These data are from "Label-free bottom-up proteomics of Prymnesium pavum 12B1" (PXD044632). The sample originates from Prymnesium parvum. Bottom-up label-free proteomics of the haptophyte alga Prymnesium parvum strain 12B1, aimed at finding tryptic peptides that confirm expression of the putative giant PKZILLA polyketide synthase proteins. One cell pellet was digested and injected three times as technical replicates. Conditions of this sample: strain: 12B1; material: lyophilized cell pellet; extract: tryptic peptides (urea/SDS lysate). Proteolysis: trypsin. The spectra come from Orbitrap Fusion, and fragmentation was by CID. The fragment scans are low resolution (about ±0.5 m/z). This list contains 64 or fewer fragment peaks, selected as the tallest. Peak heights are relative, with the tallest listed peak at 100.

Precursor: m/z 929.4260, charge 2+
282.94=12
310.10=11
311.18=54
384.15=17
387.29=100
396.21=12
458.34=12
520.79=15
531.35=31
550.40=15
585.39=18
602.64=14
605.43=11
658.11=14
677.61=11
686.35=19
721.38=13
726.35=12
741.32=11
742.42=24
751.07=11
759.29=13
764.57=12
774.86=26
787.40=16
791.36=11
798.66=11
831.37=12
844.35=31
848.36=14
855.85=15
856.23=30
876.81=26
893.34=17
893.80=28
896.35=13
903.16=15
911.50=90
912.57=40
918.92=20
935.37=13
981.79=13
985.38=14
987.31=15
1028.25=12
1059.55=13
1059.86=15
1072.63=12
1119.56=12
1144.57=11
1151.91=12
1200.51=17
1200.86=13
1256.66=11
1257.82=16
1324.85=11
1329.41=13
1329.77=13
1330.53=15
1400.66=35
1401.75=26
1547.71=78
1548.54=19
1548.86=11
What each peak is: 311.18 is y2, 458.34 is y3, 658.11 is y5, 1028.25 is y9, 384.15 is b3, 531.35 is b4, 759.29 is b6, 1072.63 is b9, 1200.51 is b11, 1329.77 is b12, 1400.66 is b13, 1547.71 is b14, 896.35 is y8-H2O, 741.32 is b6-H2O, 1401.75 is b13 iso1, 1548.54 is b14 iso1
Rank 1: [Formyl]-ELLFLDANQGAEAFYE (fairly confident)
Mods: formylation on the N-terminus; Chemical formula: C85H120N18O29; Calculated mass: 1856.8469 Da; Precursor mass error: -5.1 ppm; Explained intensity: 29%; Backbone bonds with an ion: 9 of 15; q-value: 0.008; Protein match: GS catalytic domain-containing protein (AB1Y20_014018, A0AB34II45); Species: Prymnesium parvum; Observed mass: 1856.837 Da; Order not shown by the fragments: E1-L3, L5-D6, N8-Q9, G10-A11, Y15-E16